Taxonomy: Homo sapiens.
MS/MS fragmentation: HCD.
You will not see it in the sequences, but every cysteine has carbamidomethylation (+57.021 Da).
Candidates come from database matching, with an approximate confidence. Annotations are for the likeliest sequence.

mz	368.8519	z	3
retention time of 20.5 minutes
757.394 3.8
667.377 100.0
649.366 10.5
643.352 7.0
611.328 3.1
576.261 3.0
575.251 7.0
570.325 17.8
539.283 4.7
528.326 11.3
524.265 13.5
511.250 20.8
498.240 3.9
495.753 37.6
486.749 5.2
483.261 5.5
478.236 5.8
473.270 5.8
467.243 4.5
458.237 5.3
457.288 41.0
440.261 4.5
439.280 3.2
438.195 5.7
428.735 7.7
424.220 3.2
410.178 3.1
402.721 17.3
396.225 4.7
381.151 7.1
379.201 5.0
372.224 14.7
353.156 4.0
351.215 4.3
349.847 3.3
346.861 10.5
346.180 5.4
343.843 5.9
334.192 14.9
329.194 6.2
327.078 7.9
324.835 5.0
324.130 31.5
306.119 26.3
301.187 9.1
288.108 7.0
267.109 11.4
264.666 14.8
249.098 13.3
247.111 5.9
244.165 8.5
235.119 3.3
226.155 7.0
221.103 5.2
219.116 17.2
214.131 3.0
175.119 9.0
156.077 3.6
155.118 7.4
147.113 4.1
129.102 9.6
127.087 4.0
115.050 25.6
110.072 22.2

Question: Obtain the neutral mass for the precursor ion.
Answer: Take the m/z, subtract 1.00728, multiply what remains by 3, and you get 1103.534 Da.

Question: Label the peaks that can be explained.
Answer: 147.11 = y1 +K | 244.17 = y2 +P | 301.19 = y3 +G | 372.22 = y4 +A | 473.27 = y5 +T | 570.33 = y6 +P | 667.38 = y7 +P | 334.19 = y7 2+ | 402.72 = y8 2+ +H | 467.24 = y9 2+ +E | 495.75 = y10 2+ +G | 524.27 = y11 2+ +G | 349.85 = y11 3+ | 115.05 = b2 +GG | 129.10 = y1-H2O | 226.16 = y2-H2O | 649.37 = y7-H2O | 458.24 = y9-H2O 2+ | 486.75 = y10-H2O 2+ | 235.12 = internal-HP | 249.10 = internal-EH-H2O | 267.11 = internal-EH | 306.12 = internal-GEH-H2O | 324.13 = internal-GEH | 381.15 = internal-GGEH | 424.22 = internal-PPTAG | 110.07 = Imm-H

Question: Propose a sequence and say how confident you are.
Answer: GGGEHPPTAGPK [secure, 99%]